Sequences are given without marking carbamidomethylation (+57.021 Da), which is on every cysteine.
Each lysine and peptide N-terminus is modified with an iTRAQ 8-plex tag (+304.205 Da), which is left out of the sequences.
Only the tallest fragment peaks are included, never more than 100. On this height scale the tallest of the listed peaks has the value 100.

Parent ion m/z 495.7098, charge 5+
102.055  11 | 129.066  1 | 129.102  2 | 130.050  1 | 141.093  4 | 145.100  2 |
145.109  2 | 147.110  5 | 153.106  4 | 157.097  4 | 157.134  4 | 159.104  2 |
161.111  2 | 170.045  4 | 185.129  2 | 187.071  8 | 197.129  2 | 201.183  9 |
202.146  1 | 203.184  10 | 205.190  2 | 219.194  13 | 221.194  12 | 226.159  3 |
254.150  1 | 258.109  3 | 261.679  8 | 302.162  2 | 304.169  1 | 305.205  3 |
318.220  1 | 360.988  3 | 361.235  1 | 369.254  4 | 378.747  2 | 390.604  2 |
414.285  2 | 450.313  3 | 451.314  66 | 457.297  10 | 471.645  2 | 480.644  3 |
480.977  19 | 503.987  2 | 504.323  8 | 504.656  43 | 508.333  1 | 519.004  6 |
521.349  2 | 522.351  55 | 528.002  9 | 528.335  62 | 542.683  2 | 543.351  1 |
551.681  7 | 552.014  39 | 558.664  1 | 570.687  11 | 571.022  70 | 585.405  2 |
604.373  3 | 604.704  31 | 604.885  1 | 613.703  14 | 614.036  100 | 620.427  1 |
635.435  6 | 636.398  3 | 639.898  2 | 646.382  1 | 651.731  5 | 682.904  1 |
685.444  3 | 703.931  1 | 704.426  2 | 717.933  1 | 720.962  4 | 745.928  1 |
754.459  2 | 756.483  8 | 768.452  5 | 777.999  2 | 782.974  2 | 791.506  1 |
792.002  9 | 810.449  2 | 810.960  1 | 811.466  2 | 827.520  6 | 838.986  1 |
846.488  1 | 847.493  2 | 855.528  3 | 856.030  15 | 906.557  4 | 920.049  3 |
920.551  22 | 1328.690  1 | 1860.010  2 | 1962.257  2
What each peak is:
| m/z | ion |
|---|---|
| 451.314 | y1 +K |
| 226.159 | y1++ |
| 522.351 | y2 +A |
| 261.679 | y2++ |
| 635.435 | y3 +L |
| 318.220 | y3++ |
| 369.254 | b1++ +K |
| 585.405 | b2++ +K |
| 390.604 | b2+++ |
| 414.285 | b3+++ +A |
| 685.444 | b4++ +E |
| 457.297 | b4+++ |
| 720.962 | b5++ +A |
| 480.977 | b5+++ |
| 756.483 | b6++ +A |
| 504.656 | b6+++ |
| 792.002 | b7++ +A |
| 528.335 | b7+++ |
| 827.520 | b8++ +A |
| 552.014 | b8+++ |
| 856.030 | b9++ +G |
| 571.022 | b9+++ |
| 920.551 | b10++ +E |
| 614.036 | b10+++ |
| 651.731 | b11+++ +L |
| 129.066 | int. AG |
| 157.134 | int. LA-CO |
| 185.129 | int. LA |
| 187.071 | int. GE |
| 258.109 | int. AGE |
| 704.426 | int. KAEA |
| 102.055 | immonium E |
| 305.205 | whole tag |
Best hit: KKAEAAAAGELAK - confident, 99%
Chemical formula: C82[13C]28H192N28[15N]4O30; Monoisotopic mass: 2473.5303 Da; Mass error: -7.1 ppm; Cleavages seen: 12 of 12; Measured neutral mass: 2473.513 Da; Stretches of unproven order: none

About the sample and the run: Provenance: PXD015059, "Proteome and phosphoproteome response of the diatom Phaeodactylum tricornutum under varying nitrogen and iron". Species sampled: Phaeodactylum tricornutum. Sample conditions: material: cells; fraction: fraction 2. For these measurements the instrument was LTQ Orbitrap Velos.